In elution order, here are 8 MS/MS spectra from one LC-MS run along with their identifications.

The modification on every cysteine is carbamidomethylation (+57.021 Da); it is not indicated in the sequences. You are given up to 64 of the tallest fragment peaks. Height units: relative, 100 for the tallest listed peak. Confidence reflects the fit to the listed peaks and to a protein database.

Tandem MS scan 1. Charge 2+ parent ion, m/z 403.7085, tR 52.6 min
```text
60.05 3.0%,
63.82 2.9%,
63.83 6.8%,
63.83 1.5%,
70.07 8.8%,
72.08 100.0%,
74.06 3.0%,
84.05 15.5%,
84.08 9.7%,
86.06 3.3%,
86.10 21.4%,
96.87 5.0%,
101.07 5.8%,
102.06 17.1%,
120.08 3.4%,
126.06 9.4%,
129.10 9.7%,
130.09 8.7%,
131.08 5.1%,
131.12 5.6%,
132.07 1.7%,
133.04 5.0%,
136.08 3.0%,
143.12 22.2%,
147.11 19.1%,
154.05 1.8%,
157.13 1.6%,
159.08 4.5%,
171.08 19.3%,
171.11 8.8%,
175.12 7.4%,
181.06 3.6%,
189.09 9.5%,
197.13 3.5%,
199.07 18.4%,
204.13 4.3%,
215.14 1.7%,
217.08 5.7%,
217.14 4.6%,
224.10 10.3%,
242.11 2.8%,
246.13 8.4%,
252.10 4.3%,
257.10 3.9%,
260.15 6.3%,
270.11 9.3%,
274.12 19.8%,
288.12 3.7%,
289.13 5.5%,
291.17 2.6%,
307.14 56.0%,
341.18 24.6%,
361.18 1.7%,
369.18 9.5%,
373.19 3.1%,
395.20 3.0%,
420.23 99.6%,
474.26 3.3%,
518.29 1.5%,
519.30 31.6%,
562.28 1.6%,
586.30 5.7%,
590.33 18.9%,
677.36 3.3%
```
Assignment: ESAVLCK - firm
Formula: C33H59N9O12S
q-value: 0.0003
Peak identities: 60.05 imm S | 72.08 imm V | 84.05 imm E-18 | 84.08 imm K-17 | 86.10 imm L/I | 102.06 a1 | 129.10 y1-18 | 130.09 y1-17 | 131.08 SA-28 internal | 133.04 imm C(cam) | 143.12 AV-28 internal | 147.11 y1 | 159.08 SA internal | 171.11 AV internal | 189.09 a2 | 199.07 b2-18 | 217.08 b2 | 246.13 LC-28 internal | 260.15 y4^2+ | 270.11 b3-18 | 274.12 LC internal | 288.12 b3 | 289.13 y2-18 | 307.14 y2 | 369.18 b4-18 | 373.19 VLC internal | 420.23 y3 | 519.30 y4 | 590.33 y5 | 677.36 y6

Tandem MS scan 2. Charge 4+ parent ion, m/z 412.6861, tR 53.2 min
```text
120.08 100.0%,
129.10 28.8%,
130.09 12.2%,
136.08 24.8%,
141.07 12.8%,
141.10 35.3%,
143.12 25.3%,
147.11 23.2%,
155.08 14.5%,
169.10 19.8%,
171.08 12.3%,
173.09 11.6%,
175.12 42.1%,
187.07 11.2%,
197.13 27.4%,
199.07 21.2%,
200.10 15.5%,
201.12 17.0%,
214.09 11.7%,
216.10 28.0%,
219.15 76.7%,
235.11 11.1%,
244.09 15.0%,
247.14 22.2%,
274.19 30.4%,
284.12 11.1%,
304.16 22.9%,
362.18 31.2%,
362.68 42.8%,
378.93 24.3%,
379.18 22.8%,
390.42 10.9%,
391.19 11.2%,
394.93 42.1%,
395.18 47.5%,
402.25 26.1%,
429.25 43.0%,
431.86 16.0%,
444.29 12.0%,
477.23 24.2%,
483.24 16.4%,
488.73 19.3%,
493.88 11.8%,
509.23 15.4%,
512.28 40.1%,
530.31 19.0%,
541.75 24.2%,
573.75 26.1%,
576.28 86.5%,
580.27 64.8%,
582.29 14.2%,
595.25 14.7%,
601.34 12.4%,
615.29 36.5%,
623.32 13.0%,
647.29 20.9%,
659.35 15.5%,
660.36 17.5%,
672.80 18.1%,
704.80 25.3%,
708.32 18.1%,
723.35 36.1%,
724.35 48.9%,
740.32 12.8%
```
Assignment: APADFEEM[+15.9949]RGHSER - firm
Formula: C67H102N22O25S
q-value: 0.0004
Peak identities: 120.08 imm F | 141.10 a2 | 169.10 b2 | 175.12 y1 | 304.16 y2 | 362.68 y6-17^2+ | 391.19 y3 | 394.93 y13^4+ | 395.18 y13^4+ iso1 | 431.86 y10^3+ | 477.23 y8-64^2+ | 493.88 y12^3+ | 509.23 y8^2+ | 541.75 y9-64^2+ | 573.75 y9^2+ | 615.29 y10-64^2+ | 647.29 y10^2+ | 672.80 y11-64^2+ | 704.80 y11^2+ | 708.32 y12-64^2+ | 724.35 y6-17 | 740.32 y12^2+

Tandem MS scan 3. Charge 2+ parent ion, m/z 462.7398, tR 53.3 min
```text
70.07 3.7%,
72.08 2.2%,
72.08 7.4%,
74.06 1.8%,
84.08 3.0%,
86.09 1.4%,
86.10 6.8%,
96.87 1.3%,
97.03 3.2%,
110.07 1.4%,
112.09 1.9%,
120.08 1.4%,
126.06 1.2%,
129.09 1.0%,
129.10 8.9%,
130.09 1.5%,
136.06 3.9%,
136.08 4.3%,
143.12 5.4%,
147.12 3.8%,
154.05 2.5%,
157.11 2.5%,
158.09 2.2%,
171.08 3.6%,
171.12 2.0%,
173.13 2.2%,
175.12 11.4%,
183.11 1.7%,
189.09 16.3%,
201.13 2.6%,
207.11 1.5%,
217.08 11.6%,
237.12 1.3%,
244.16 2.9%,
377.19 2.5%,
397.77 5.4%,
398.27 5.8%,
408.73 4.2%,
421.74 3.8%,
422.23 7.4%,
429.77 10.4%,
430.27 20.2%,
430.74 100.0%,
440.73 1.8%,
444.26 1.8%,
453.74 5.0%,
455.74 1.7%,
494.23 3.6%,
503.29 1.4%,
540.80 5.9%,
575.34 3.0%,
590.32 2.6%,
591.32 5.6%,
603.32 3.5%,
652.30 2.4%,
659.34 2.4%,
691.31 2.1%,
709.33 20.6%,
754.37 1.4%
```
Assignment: RTPTFM[+15.9949]R - good
Formula: C39H65N13O11S
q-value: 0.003
Peak identities: 70.07 imm P | 120.08 imm F | 158.09 y1-17 | 175.12 y1 | 430.74 precursor-64^2+ | 453.74 precursor-18^2+ | 603.32 b5

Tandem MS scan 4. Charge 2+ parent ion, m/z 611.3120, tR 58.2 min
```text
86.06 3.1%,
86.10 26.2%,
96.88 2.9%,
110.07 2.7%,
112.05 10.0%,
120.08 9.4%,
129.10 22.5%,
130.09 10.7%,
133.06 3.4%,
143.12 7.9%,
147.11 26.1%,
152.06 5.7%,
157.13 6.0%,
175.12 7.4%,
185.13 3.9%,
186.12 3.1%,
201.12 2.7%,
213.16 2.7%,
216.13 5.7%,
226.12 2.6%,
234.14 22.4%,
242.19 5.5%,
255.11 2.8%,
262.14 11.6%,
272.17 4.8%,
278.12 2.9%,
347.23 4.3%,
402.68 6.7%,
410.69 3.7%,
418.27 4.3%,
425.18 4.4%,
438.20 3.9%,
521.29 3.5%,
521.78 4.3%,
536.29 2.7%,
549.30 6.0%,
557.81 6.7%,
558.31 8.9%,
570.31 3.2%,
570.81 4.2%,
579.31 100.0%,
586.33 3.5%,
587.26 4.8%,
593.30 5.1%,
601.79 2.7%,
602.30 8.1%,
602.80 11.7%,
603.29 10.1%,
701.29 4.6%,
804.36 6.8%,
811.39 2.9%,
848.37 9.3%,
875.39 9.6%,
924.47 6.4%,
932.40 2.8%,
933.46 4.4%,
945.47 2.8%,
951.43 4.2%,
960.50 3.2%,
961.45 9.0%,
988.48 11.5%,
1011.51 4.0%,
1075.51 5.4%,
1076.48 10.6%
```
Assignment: RLEEM[+15.9949]EALSK - good
Formula: C50H88N14O19S
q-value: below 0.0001
Peak identities: 86.10 imm L/I | 129.10 y1-18 | 130.09 y1-17 | 147.11 y1 | 216.13 y2-18 | 234.14 y2 | 347.23 y3 | 402.68 b6^2+ | 418.27 y4 | 438.20 b7^2+ | 579.31 precursor-64^2+ | 602.30 precursor-18^2+ | 602.80 precursor-17^2+ | 804.36 b6 | 811.39 b7-64 | 875.39 b7 | 924.47 b8-64 | 988.48 b8 | 1011.51 b9-64 | 1075.51 b9
Probable second peptide in the scan: SNRNDNFIDK (2+, m/z 611.80): 262.14 y2 | 587.26 b5 | 701.29 b6 | 848.37 b7 | 961.45 b8 | 1076.48 b9

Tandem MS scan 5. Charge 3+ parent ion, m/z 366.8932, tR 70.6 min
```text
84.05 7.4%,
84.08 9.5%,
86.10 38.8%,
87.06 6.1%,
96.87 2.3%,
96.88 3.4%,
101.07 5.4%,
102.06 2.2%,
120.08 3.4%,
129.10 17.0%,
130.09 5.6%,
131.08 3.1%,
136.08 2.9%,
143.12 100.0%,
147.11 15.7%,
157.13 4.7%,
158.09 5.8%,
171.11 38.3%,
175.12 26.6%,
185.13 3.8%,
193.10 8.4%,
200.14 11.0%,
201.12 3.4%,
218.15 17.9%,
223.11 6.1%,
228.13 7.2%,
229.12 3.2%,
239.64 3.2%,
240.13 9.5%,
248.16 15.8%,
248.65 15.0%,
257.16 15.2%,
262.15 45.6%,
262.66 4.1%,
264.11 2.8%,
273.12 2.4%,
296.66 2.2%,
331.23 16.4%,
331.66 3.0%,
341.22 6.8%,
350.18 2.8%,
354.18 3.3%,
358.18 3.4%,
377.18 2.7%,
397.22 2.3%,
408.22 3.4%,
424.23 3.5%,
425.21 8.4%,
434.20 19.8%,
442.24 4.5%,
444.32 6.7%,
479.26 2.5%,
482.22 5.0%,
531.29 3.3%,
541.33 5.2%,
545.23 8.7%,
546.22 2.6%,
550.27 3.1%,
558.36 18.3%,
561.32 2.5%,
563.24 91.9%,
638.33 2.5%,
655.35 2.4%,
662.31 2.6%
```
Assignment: QKNAVNILAK - firm
Formula: C48H87N15O14
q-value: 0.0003
Peak identities: 84.05 imm Q-17 | 84.08 imm K-17 | 86.10 imm L/I | 87.06 imm N | 101.07 a1 | 129.10 y1-18 | 130.09 y1-17 | 147.11 y1 | 200.14 y2-18 | 201.12 y2-17 | 218.15 y2 | 240.13 b2-17 | 257.16 b2 | 262.15 b5-18^2+ | 331.23 y3 | 341.22 NIL internal | 354.18 b3-17 | 424.23 b4-18 | 425.21 b4-17 | 442.24 b4 | 444.32 y4 | 541.33 y5-17 | 558.36 y5 | 638.33 b6-17 | 655.35 b6

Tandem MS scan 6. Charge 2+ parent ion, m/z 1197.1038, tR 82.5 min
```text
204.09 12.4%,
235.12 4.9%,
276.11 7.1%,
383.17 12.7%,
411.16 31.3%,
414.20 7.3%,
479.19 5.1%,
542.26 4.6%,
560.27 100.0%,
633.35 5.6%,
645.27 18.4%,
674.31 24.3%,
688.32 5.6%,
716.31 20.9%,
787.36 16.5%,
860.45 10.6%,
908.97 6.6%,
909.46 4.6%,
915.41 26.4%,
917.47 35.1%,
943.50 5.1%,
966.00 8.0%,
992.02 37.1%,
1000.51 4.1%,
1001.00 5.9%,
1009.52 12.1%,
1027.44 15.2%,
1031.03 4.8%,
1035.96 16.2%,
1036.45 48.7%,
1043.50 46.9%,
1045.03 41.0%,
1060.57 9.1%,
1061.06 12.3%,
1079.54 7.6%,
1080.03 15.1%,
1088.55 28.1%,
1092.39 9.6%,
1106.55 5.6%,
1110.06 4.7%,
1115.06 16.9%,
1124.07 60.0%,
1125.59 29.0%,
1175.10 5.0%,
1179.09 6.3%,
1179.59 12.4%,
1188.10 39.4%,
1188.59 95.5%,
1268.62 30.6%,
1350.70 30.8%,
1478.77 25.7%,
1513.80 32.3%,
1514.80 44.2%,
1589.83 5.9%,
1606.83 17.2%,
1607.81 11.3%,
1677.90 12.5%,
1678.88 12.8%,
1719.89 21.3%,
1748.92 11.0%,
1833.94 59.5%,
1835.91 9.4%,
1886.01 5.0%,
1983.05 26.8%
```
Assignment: GSEHPHAAQKPQPLQLNPSASAQ - firm
Formula: C102H161N33O34
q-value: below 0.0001
Peak identities: 235.12 HP internal | 383.17 a4 | 411.16 b4 | 414.20 PSASA internal | 542.26 y6-18 | 560.27 y6 | 633.35 PHAAQK internal | 645.27 b6 | 674.31 y7 | 688.32 a7 | 716.31 b7 | 787.36 b8 | 860.45 b16^2+ | 915.41 b9 | 917.47 b17^2+ | 943.50 y18^2+ | 966.00 b18^2+ | 992.02 y19^2+ | 1000.51 b19-18^2+ | 1001.00 b19-17^2+ | 1009.52 b19^2+ | 1043.50 b10 | 1045.03 b20^2+ | 1079.54 b21-18^2+ | 1080.03 b21-17^2+ | 1088.55 b21^2+ | 1115.06 b22-18^2+ | 1124.07 b22^2+ | 1125.59 y11 | 1188.10 precursor-18^2+ | 1188.59 precursor-17^2+ | 1268.62 b12 | 1350.70 y13 | 1478.77 b14 | 1589.83 y15-17 | 1606.83 b15 | 1677.90 y16 | 1719.89 b16 | 1748.92 y17 | 1833.94 b17 | 1886.01 y18 | 1983.05 y19

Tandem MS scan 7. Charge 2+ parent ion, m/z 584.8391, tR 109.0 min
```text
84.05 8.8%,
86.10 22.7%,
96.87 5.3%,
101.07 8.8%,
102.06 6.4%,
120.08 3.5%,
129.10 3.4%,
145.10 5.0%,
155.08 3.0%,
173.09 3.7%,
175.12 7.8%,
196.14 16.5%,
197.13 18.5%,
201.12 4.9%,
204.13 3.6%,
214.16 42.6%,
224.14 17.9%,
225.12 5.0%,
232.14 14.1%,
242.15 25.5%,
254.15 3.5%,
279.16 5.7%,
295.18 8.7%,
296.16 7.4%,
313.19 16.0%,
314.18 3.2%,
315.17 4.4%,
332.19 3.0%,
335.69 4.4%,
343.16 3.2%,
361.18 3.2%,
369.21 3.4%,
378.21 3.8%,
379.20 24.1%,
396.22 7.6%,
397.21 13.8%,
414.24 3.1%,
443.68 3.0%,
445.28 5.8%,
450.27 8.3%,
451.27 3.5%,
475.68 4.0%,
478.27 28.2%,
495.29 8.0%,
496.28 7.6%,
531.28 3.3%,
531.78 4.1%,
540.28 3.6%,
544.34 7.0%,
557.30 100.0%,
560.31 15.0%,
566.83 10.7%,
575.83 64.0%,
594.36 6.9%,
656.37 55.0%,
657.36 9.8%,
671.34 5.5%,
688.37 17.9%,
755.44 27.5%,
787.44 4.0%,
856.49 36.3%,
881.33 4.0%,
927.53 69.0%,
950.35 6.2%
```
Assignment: QLATVVPVEGR - firm
Formula: C51H89N15O16
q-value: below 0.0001
Peak identities: 84.05 imm E-18 | 86.10 imm L/I | 101.07 a1 | 102.06 imm E | 145.10 AT-28 internal | 155.08 AT-18 internal | 173.09 AT internal | 175.12 y1 | 197.13 VP internal | 201.12 TV internal | 214.16 a2 | 224.14 b2-18 | 225.12 b2-17 | 232.14 y2 | 242.15 b2 | 279.16 y5^2+ | 295.18 b3-18 | 296.16 b3-17 | 313.19 b3 | 361.18 y3 | 396.22 b4-18 | 397.21 b4-17 | 414.24 b4 | 495.29 b5-18 | 496.28 b5-17 | 540.28 y5-17 | 557.30 y5 | 575.83 precursor-18^2+ | 594.36 b6-18 | 656.37 y6 | 755.44 y7 | 856.49 y8 | 927.53 y9

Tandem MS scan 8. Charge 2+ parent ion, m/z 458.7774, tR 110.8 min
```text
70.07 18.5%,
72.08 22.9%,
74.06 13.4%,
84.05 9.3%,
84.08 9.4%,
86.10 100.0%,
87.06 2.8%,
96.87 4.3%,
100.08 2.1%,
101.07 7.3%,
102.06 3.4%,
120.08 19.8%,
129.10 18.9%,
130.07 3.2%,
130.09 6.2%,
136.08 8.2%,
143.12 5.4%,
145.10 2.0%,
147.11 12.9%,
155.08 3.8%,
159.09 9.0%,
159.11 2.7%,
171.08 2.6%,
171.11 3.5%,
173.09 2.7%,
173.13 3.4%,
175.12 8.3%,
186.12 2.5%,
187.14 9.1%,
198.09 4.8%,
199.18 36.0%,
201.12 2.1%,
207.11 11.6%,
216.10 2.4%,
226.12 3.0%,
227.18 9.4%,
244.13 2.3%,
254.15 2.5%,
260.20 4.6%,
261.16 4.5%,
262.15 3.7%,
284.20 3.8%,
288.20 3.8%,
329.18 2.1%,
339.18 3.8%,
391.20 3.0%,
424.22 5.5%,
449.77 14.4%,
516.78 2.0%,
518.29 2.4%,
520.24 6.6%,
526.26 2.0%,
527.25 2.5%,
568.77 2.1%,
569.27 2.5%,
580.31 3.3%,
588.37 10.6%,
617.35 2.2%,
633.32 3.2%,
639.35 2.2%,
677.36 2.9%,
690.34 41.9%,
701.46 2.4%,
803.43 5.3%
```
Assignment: QSIGSALLK - good
Formula: C40H73N11O13
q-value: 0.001
Peak identities: 84.05 imm Q-17 | 84.08 imm K-17 | 86.10 imm L/I | 101.07 a1 | 129.10 y1-18 | 130.09 y1-17 | 147.11 y1 | 198.09 b2-18 | 216.10 b2 | 260.20 y2 | 329.18 b3 | 449.77 precursor-18^2+ | 526.26 b6-18 | 527.25 b6-17 | 588.37 y6 | 639.35 b7-18 | 701.46 y7
Probable second peptide in the scan: LLGLEESR (2+, m/z 458.76): 175.12 y1 | 227.18 b2 | 262.15 y2 | 284.20 b3 | 391.20 y3 | 520.24 y4 | 633.32 y5 | 690.34 y6 | 803.43 y7

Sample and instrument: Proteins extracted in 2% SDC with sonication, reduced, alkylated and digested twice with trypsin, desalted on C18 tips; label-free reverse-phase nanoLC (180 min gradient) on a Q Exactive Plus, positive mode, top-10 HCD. Conditions of this sample: organism: Synechococcus; treatment: cyanophage infection. The proteins had been digested by trypsin. Ion dissociation was performed by HCD.